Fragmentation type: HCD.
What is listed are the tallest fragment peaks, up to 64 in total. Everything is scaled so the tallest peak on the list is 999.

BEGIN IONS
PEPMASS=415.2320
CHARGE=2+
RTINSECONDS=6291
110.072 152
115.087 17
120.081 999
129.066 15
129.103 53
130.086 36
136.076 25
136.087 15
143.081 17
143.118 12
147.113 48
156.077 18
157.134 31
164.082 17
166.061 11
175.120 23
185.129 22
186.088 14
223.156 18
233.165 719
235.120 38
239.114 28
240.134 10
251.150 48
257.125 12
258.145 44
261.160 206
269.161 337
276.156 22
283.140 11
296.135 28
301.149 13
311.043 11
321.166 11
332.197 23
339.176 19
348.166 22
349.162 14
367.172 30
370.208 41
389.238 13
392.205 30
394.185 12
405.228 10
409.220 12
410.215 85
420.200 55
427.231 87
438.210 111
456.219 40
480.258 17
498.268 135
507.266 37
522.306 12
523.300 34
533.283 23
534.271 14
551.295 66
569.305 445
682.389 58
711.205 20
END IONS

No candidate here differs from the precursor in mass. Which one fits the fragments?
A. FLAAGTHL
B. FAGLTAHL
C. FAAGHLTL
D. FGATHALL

Chosen: A (FLAAGTHL).

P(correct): 99%
Assigned peaks: 110.072 = H immonium | 115.087 = int AA-CO | 120.081 = F immonium | 129.066 = int AG | 143.081 = int AA | 157.134 = int LA-CO | 185.129 = int LA | 233.165 = a_2 | 239.114 = int TH | 251.150 = y_2-H2O | 261.160 = b_2 | 269.161 = y_2 | 296.135 = int GTH | 301.149 = int AAGT | 332.197 = b_3 | 367.172 = int AGTH | 370.208 = y_3 | 409.220 = y_4-H2O | 427.231 = y_4 | 480.258 = y_5-H2O | 498.268 = y_5 | 551.295 = y_6-H2O | 569.305 = y_6 | 682.389 = y_7